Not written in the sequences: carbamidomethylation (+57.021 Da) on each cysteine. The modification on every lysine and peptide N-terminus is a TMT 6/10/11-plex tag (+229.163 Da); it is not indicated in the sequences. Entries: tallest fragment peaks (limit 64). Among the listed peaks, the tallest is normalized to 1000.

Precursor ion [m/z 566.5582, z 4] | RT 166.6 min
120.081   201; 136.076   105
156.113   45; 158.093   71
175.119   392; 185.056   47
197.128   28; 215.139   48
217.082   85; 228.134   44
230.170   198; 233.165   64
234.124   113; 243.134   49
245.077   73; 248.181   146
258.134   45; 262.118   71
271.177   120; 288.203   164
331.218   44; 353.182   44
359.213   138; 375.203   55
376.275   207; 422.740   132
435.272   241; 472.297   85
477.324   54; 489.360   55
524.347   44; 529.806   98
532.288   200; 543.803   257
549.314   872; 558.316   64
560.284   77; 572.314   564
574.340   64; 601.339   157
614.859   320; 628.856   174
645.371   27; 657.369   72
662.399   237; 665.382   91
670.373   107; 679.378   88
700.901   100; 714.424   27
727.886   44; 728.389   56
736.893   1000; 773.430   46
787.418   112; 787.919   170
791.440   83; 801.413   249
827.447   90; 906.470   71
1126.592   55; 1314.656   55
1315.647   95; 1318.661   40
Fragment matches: [(175.119, "y1"), (288.203, "y2"), (435.272, "y3"), (549.314, "y4"), (662.399, "y5"), (791.440, "y6"), (906.470, "y7"), (359.213, "b1"), (472.297, "b2"), (601.339, "b3"), (422.740, "b5++"), (543.803, "b7++"), (572.314, "b8++"), (628.856, "b9++"), (679.378, "b10++"), (736.893, "b11++"), (801.413, "b12++"), (158.093, "y1-NH3"), (271.177, "y2-NH3"), (532.288, "y4-NH3"), (645.371, "y5-NH3"), (773.430, "y6-H2O"), (827.447, "b5-NH3"), (1126.592, "b8-NH3"), (727.886, "b11-H2O++"), (331.218, "a1"), (197.128, "int. LT-H2O"), (215.139, "int. LT"), (217.082, "int. ES"), (228.134, "int. IN"), (234.124, "int. NF-CO"), (243.134, "int. LE"), (245.077, "int. DE"), (262.118, "int. NF"), (375.203, "int. INF"), (120.081, "Imm-F"), (230.170, "tag ion"), (728.389, "b11-H2O++ isotope")]
Candidates, best first:
1. ELESRLEGLTDEINFLR, confident, 99%
PTMs: only the fixed ones | Calculated monoisotopic mass: 2262.2059 Da | Bond coverage: 14 of 16 | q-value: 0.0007 | From protein: Keratin, type II cytoskeletal 8 (KRT8, P05787) | Protein positions: 209-225 | Taxon: Homo sapiens | Precursor neutral mass: 2262.204 Da | Specificity: one end was not made by the enzyme | Order not fixed by the main ion series: S4-R5, L6-E7

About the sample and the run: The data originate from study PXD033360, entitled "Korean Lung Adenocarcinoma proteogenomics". Biological source: Homo sapiens. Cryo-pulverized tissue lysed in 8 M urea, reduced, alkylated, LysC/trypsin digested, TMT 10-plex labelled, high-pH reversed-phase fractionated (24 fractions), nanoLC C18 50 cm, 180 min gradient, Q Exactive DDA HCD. Experimental condition: material: lung tissue; clinical group: never-smoker lung adenocarcinoma without EGFR or ALK alteration; extract: tryptic peptides, high-pH reversed-phase fraction, global proteome; fraction: 6. The digestion used trypsin. The instrument was Q Exactive, and the fragmentation method was HCD.